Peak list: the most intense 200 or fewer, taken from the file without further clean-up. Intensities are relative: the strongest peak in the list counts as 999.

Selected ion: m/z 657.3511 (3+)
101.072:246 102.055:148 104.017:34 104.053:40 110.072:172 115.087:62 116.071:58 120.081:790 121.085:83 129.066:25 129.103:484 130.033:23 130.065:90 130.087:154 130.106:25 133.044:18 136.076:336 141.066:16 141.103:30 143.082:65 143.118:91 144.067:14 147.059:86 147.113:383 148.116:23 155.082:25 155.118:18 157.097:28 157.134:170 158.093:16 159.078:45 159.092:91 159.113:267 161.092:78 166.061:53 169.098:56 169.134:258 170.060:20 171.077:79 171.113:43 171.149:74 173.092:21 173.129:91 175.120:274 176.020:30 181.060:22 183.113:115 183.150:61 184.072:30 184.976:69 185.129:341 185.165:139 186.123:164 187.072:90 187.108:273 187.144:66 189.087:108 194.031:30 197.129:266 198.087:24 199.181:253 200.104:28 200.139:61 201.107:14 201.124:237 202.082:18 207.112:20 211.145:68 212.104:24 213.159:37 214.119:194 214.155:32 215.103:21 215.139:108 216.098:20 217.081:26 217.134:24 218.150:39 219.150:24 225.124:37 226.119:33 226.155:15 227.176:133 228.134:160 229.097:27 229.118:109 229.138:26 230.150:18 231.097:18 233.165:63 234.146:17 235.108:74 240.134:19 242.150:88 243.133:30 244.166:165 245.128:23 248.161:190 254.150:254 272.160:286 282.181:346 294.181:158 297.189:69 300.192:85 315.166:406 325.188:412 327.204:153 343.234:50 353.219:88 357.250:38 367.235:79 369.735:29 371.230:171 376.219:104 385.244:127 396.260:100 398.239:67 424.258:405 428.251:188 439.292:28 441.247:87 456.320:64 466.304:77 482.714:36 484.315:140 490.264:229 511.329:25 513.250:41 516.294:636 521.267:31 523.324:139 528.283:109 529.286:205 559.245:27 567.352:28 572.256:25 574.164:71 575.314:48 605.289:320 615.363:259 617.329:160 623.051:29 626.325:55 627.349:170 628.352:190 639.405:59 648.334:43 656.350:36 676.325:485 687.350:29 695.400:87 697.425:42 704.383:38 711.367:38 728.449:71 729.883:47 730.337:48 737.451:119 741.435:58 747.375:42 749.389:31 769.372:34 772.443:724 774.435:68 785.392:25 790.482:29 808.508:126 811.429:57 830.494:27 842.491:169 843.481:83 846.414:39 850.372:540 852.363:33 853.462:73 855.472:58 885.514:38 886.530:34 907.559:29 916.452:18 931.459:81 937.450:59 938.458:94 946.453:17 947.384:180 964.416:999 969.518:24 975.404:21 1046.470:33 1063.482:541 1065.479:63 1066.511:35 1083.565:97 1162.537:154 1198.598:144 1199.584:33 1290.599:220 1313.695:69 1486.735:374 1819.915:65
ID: VSLALPVGAVVNC(+71.04)ADNTGAK
Chance of being right: 90%
Elemental formula: C84H144N24O28S
Precursor mass error: +0.6 ppm
Backbone bonds with an ion: 15 of 19
Neutral mass: 1969.031 Da
Residues whose order the peaks leave open: V1-S2, P6-V7, A9-V10, T17-G18
Ion assignments:
* 147.113 = y1
* 218.150 = y2
* 376.219 = y4
* 490.264 = y5
* 605.289 = y6
* 676.325 = y7
* 850.372 = y8
* 964.416 = y9
* 482.714 = y9^2+
* 1063.482 = y10
* 1290.599 = y13
* 1486.735 = y15
* 187.108 = b2
* 300.192 = b3
* 371.230 = b4
* 484.315 = b5
* 737.451 = b8
* 907.559 = b10
* 129.103 = y1-H2O
* 130.087 = y1-NH3
* 200.139 = y2-H2O
* 201.124 = y2-NH3
* 947.384 = y9-NH3
* 1046.470 = y10-NH3
* 169.098 = b2-H2O
* 282.181 = b3-H2O
* 353.219 = b4-H2O
* 466.304 = b5-H2O
* 790.482 = b9-H2O
* 159.113 = a2
* 343.234 = a4
* 456.320 = a5
* 228.134 = internal-VGA
* 254.150 = internal-PVG
* 272.160 = internal-SLA
* 325.188 = internal-PVGA
* 327.204 = internal-VGAV
* 367.235 = internal-LPVG
* 385.244 = internal-SLAL
* 424.258 = internal-PVGAV
* 523.324 = internal-PVGAVV
* 148.116 = y1 isotope
* 229.138 = internal-VGA isotope

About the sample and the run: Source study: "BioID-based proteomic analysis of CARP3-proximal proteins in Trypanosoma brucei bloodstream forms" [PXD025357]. The sample was taken from Trypanosoma brucei. Experimental condition: material: cells; time: bloodstream form. Protease: trypsin. The instrument used was Q Exactive. Processing: isotope clusters collapsed and converted to charge 1; other peaks left as measured.